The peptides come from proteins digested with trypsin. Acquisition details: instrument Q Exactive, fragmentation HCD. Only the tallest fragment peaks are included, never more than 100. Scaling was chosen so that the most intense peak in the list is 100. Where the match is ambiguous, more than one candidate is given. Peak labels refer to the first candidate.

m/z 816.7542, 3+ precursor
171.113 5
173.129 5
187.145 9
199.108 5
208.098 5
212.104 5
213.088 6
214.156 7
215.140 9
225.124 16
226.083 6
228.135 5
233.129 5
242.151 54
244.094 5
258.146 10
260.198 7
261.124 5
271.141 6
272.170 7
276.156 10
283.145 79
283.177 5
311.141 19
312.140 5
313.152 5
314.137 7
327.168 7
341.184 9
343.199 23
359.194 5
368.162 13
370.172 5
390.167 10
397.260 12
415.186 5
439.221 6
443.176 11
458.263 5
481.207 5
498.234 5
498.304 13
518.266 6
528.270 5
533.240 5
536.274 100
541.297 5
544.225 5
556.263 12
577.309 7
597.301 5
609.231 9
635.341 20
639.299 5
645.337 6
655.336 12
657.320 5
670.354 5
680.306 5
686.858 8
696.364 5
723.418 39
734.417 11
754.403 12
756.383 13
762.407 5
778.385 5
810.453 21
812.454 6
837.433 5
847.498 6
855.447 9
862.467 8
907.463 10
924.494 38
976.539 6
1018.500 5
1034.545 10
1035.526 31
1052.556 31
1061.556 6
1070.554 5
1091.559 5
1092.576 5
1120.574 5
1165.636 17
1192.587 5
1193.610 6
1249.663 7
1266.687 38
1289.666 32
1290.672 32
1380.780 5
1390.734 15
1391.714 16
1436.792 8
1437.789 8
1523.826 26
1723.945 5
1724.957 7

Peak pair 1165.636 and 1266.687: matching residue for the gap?
The spacing comes out at 101.051. That corresponds to threonine (T), residue mass 101.048.

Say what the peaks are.
- internal GVT, 258.15
- y2, 260.20
- internal NGV, 271.14
- a2, 283.15
- b2, 311.14
- internal SPQ, 313.15
- internal PQT, 327.17
- internal SGIT, 359.19
- b3, 368.16
- y3, 397.26
- y4, 498.30
- y9-NH3++, 518.27
- internal PQTHL, 577.31
- b6-NH3, 609.23
- y6, 723.42
- y7, 810.45
- y16++, 862.47
- y8-NH3, 907.46
- y8, 924.49
- y9-H2O, 1034.55
- y9-NH3, 1035.53
- y9, 1052.56
- y10, 1165.64
- y11-NH3, 1249.66
- y11, 1266.69
- y13, 1436.79
- y13 13C, 1437.79
- y14, 1523.83
- y16, 1723.95
- y16 13C, 1724.96

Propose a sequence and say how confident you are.
#1 FYGSNGVTVSGITIQNSPQTHLK (prob. 99%)
Probable second peptide in the scan: IQTPTDEIVVPYEK, charge 2, m/z 816.43; its peaks: b2 242.15, y2 276.16, b3 343.20, y3 439.22, y4 536.27, b5 541.30, y5 635.34, y6 734.42, y7 847.50, y8 976.54, y11 1289.67